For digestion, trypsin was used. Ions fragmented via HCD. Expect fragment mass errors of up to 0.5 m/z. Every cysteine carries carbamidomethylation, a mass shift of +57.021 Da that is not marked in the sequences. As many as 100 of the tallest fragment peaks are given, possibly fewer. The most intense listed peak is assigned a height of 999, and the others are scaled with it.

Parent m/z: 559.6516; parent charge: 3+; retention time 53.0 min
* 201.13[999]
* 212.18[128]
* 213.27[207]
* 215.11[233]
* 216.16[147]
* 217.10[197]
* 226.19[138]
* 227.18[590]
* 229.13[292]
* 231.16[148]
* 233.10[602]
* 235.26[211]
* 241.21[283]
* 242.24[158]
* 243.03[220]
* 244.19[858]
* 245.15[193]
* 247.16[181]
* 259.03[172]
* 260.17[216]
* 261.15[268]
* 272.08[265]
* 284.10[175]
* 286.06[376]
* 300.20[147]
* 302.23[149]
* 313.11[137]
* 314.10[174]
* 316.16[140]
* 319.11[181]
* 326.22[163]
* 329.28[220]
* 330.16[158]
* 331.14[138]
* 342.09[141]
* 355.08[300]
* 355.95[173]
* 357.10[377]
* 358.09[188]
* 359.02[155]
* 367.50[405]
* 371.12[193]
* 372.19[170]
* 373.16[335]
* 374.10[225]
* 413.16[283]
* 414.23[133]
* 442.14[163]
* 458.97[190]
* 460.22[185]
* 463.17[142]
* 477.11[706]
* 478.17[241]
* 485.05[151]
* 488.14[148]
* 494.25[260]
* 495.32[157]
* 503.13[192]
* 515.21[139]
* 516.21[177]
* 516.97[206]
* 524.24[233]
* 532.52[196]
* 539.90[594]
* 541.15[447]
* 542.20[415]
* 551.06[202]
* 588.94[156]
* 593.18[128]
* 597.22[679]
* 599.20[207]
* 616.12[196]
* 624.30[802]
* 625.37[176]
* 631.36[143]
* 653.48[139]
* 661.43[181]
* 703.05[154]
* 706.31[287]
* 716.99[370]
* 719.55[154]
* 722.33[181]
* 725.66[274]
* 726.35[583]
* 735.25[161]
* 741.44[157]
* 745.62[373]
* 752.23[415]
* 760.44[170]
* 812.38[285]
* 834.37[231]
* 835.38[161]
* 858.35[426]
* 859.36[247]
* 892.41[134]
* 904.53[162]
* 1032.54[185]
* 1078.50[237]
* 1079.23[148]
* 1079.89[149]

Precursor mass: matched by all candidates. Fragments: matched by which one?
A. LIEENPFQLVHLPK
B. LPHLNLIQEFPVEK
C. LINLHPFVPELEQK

Answer A: LIEENPFQLVHLPK. Matched b and y ions by option: 17 for A, 2 for B and 8 for C.

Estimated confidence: secure
Fragment matches:
- b2, 227.18
- y2, 244.19
- y3, 357.10
- y4, 494.25
- y9++, 539.90
- y5, 593.18
- y10++, 597.22
- b5, 599.20
- y6, 706.31
- y12++, 726.35
- y7, 834.37
- y9, 1078.50